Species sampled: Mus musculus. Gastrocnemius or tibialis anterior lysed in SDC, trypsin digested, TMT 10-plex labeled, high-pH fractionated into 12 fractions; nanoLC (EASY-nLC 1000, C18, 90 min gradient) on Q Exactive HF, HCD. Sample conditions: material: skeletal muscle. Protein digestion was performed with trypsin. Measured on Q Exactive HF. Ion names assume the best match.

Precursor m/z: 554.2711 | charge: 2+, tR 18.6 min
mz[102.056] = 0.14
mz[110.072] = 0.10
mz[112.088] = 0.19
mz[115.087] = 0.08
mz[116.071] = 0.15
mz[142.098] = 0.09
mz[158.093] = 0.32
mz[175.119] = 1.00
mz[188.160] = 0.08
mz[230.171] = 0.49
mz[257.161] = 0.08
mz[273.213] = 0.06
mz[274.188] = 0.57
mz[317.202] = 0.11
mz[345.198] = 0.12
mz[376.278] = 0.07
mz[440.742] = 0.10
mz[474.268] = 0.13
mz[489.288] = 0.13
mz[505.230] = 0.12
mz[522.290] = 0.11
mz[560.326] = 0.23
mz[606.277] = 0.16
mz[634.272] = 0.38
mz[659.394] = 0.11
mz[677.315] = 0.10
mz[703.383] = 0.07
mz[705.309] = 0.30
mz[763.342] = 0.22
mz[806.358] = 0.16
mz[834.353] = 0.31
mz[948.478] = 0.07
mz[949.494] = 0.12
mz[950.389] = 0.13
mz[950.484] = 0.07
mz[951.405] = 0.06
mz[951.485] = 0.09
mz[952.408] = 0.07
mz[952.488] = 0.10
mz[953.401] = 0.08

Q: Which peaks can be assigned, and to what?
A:
mz,ion
175.12,y1
274.19,y2
474.27,y4
763.34,y6
345.20,b1
505.23,b2
634.27,b3
705.31,b4
834.35,b5
158.09,y1-NH3
257.16,y2-NH3
317.20,a1
606.28,a3
677.32,a4
806.36,a5
102.06,imm E
112.09,imm R-NH3
230.17,whole tag

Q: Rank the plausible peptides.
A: (tmt)-DC(cam)EAEVR
Confidence: 99%

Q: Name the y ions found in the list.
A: y1, y2, y4 and y6.

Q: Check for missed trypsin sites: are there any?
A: No site was missed.